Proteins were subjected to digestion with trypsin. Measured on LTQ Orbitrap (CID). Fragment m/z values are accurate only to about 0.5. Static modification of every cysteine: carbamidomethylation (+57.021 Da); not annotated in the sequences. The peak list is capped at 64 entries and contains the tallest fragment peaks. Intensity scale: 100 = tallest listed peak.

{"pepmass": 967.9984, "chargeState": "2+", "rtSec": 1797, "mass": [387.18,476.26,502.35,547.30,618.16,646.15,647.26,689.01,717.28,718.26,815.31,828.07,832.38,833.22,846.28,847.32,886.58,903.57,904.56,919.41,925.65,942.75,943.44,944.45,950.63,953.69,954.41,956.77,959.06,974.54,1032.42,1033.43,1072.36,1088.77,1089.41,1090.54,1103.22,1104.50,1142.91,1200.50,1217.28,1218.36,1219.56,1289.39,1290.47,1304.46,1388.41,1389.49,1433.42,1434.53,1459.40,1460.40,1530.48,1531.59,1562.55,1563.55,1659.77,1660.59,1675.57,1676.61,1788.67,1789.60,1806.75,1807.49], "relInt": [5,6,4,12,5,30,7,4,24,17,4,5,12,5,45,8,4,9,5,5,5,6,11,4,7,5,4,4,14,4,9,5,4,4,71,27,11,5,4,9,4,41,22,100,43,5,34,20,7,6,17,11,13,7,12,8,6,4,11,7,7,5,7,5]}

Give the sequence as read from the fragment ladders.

The 2+ precursor ion, m/z 967.9984, has neutral mass 1933.982 Da.

y series, C-terminal residue first, counted from water plus a proton (19.018):
y? 502.35: +483.33 = residues not identified by this step
y? 832.38: +330.03 = residues not identified by this step
y? 1032.42: +200.04 = a mass that would fit A + E, or L/I + S, or T + V
y? 1089.41: +56.99 = G
y? 1218.36: +128.95 = E
y? 1289.39: +71.03 = A
y? 1388.41: +99.02 = V
y? 1459.40: +70.99 = A
y? 1530.48: +71.08 = A
y? 1659.77: +129.29 = E
y? 1806.75: +146.98 = F
From the final y ion to the whole peptide (MH+): 128.24 = K/Q

b ladder (N-terminus first), start = proton (1.007):
b? 476.26: +475.25 = residues not identified by this step
b? 547.30: +71.04 = A
b? 646.15: +98.85 = V
b? 717.28: +71.13 = A
b? 846.28: +129.00 = E
b? 974.54: +128.26 = a mass that would fit K/Q, or A + G
b? 1103.22: +128.68 = E
b? 1217.28: +114.06 = N
b? 1304.46: +87.18 = S
b? 1433.42: +128.96 = E
b? 1562.55: +129.13 = E
b? 1675.57: +113.02 = L/I
What is left from the last b ion to MH+ less water: 241.41 = a mass that would fit K/Q + L/I

From b 974.54, y 1032.42 and the neutral mass: 70.96 = A

Reading, N- to C-terminus: (K/Q)FEAAVAEGAENSEEL[241.41] (unresolved stretches are given as masses). L = Leu or Ile.

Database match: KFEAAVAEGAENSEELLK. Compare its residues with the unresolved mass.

Gap 241.41 -> LK (241.179)
Total: 1933.963 Da calculated, 1933.982 Da from the precursor.

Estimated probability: 99%
Fragment annotation: {"y(4)": 502.35, "y(7)": 832.38, "y(9)": 1032.42, "y(10)": 1089.41, "y(11)": 1218.36, "y(12)": 1289.39, "y(13)": 1388.41, "y(14)": 1459.40, "y(15)": 1530.48, "y(16)": 1659.77, "y(17)": 1806.75, "b(4)": 476.26, "b(5)": 547.30, "b(6)": 646.15, "b(7)": 717.28, "b(8)": 846.28, "b(10)": 974.54, "b(11)": 1103.22, "b(12)": 1217.28, "b(13)": 1304.46, "b(14)": 1433.42, "b(15)": 1562.55, "b(16)": 1675.57, "y(7)-NH3": 815.31, "y(8)-H2O": 943.44, "y(10)-NH3": 1072.36, "b(3)-H2O": 387.18, "a(6)": 618.16, "b(9) or y(17)++": 903.57, "b(12)-NH3 or y(11)-H2O": 1200.50, "precursor-H2O++": 959.06, "b(6) M+1": 647.26, "y(7) M+1": 833.22, "b(8) M+1": 847.32, "y(9) M+1": 1033.43, "y(10) M+1": 1090.54, "y(12) M+1": 1290.47, "y(13) M+1": 1389.49, "b(14) M+1": 1434.53, "y(14) M+1": 1460.40, "y(15) M+1": 1531.59, "b(15) M+1": 1563.55, "y(16) M+1": 1660.59, "b(16) M+1": 1676.61}